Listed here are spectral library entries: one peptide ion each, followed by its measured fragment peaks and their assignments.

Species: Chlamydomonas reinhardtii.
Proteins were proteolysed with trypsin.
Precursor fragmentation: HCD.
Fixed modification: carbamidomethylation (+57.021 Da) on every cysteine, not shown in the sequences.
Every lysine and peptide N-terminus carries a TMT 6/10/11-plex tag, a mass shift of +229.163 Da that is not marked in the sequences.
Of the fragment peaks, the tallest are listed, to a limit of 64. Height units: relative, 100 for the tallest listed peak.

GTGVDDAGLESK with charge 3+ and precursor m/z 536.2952
<peaks>
Mz 110.071 h 5
Mz 112.086 h 5
Mz 136.075 h 22
Mz 143.117 h 18
Mz 149.044 h 5
Mz 158.092 h 14
Mz 159.076 h 21
Mz 167.055 h 20
Mz 175.118 h 73
Mz 187.071 h 41
Mz 195.076 h 5
Mz 199.179 h 8
Mz 221.960 h 5
Mz 225.042 h 15
Mz 226.042 h 11
Mz 227.039 h 16
Mz 230.169 h 80 assignment tag ion
Mz 231.060 h 11
Mz 239.094 h 21
Mz 240.096 h 34
Mz 241.090 h 16
Mz 242.148 h 5 assignment internal AGL
Mz 272.158 h 5
Mz 273.118 h 5
Mz 288.202 h 100
Mz 290.145 h 10
Mz 299.060 h 28
Mz 300.060 h 5
Mz 300.154 h 23 assignment internal GLE
Mz 301.058 h 5
Mz 315.258 h 21
Mz 343.252 h 35
Mz 376.274 h 50 assignment y1
Mz 414.296 h 13
Mz 416.304 h 20
Mz 417.302 h 39
Mz 419.308 h 19
Mz 445.259 h 22 assignment b3
Mz 447.310 h 9
Mz 453.206 h 22
Mz 456.336 h 41
Mz 463.305 h 64 assignment y2
Mz 508.356 h 16
Mz 513.358 h 40
Mz 516.332 h 11 assignment a4
Mz 531.287 h 28
Mz 544.328 h 24 assignment b4
Mz 564.239 h 9
Mz 574.337 h 14 assignment y3-H2O
Mz 582.248 h 19
Mz 592.348 h 42 assignment y3
Mz 614.403 h 16
Mz 641.335 h 9
Mz 642.320 h 16
Mz 642.400 h 37
Mz 659.348 h 56 assignment b5
Mz 693.281 h 10
Mz 710.306 h 10
Mz 770.458 h 12
Mz 772.427 h 44
Mz 774.379 h 65 assignment b6
Mz 821.338 h 5
Mz 845.419 h 15 assignment b7
Mz 902.438 h 46 assignment b8
</peaks>
Chance of being right: 99%

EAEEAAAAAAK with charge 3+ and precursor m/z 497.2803
<peaks>
Mz 110.071 h 14
Mz 112.086 h 4
Mz 115.086 h 16 assignment internal AA-CO
Mz 120.080 h 4
Mz 136.075 h 15
Mz 143.081 h 23 assignment internal AA
Mz 143.109 h 5
Mz 157.125 h 5
Mz 173.149 h 3
Mz 175.118 h 18
Mz 183.112 h 3
Mz 185.128 h 3
Mz 201.086 h 3 assignment internal AE
Mz 214.118 h 4 assignment internal AAA
Mz 230.169 h 88 assignment tag ion
Mz 243.133 h 3
Mz 248.180 h 3
Mz 273.211 h 10
Mz 322.186 h 3
Mz 331.217 h 13 assignment a1
Mz 334.223 h 3
Mz 337.116 h 3
Mz 344.670 h 17
Mz 359.211 h 53 assignment b1
Mz 359.247 h 3 assignment y1-NH3
Mz 375.272 h 3
Mz 376.274 h 100 assignment y1
Mz 380.188 h 25
Mz 383.120 h 4
Mz 386.258 h 4
Mz 415.707 h 10
Mz 430.249 h 11 assignment b2
Mz 430.284 h 3 assignment y2-NH3
Mz 447.311 h 81 assignment y2
Mz 448.163 h 12
Mz 458.278 h 16
Mz 473.292 h 4
Mz 477.323 h 5
Mz 490.317 h 22
Mz 501.322 h 3 assignment y3-NH3
Mz 518.348 h 68 assignment y3
Mz 521.680 h 3
Mz 522.182 h 3
Mz 559.288 h 23 assignment b3
Mz 573.305 h 27
Mz 589.384 h 25 assignment y4
Mz 601.351 h 7
Mz 603.243 h 3
Mz 660.339 h 5 assignment a4
Mz 660.423 h 8 assignment y5
Mz 662.326 h 3
Mz 688.332 h 100 assignment b4
Mz 702.350 h 5
Mz 731.377 h 5 assignment a5
Mz 741.359 h 4 assignment b5-H2O
Mz 759.369 h 99 assignment b5
Mz 802.413 h 3 assignment a6
Mz 830.405 h 55 assignment b6
Mz 901.445 h 14 assignment b7
Mz 946.446 h 3
Mz 946.553 h 4
Mz 946.640 h 4
Mz 1131.013 h 3
Mz 1258.281 h 3
</peaks>
Chance of being right: 99%

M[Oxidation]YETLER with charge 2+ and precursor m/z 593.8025
<peaks>
Mz 110.071 h 4
Mz 112.087 h 6 assignment immonium R-NH3
Mz 115.086 h 2
Mz 116.070 h 5
Mz 136.075 h 2 assignment immonium Y
Mz 158.092 h 6 assignment y1-NH3
Mz 172.071 h 1
Mz 173.149 h 1
Mz 175.118 h 39 assignment y1
Mz 183.112 h 1
Mz 215.138 h 1
Mz 226.117 h 2
Mz 230.169 h 21 assignment tag ion
Mz 246.155 h 1
Mz 248.180 h 1
Mz 269.123 h 3
Mz 272.171 h 1
Mz 285.211 h 1
Mz 287.133 h 5 assignment y2-NH3
Mz 287.190 h 3
Mz 292.194 h 1
Mz 313.206 h 4
Mz 376.274 h 6
Mz 377.204 h 1 assignment b1
Mz 422.258 h 22
Mz 476.269 h 3 assignment b2-CH4SO
Mz 501.265 h 1 assignment y4-NH3
Mz 518.292 h 8 assignment y4
Mz 518.784 h 9
Mz 539.786 h 5
Mz 542.275 h 4
Mz 552.796 h 3
Mz 561.801 h 100 assignment precursor-CH4SO++
Mz 570.271 h 4
Mz 572.302 h 16
Mz 577.313 h 2
Mz 586.287 h 1
Mz 605.311 h 9 assignment b3-CH4SO
Mz 634.293 h 4
Mz 647.333 h 1 assignment y5
Mz 662.331 h 1
Mz 669.310 h 1 assignment b3
Mz 671.318 h 3
Mz 678.364 h 1
Mz 688.350 h 5
Mz 699.312 h 5
Mz 706.358 h 16 assignment b4-CH4SO
Mz 706.418 h 1
Mz 749.319 h 1
Mz 752.344 h 1 assignment b4-H2O
Mz 770.357 h 3 assignment b4
Mz 791.447 h 1
Mz 793.369 h 3 assignment y6-NH3
Mz 801.432 h 2
Mz 808.383 h 1
Mz 810.395 h 7 assignment y6
Mz 819.442 h 9 assignment b5-CH4SO
Mz 893.436 h 6
Mz 948.488 h 8 assignment b6-CH4SO
Mz 950.454 h 3
Mz 964.470 h 5
Mz 965.468 h 13
Mz 967.481 h 12
</peaks>
Chance of being right: 99%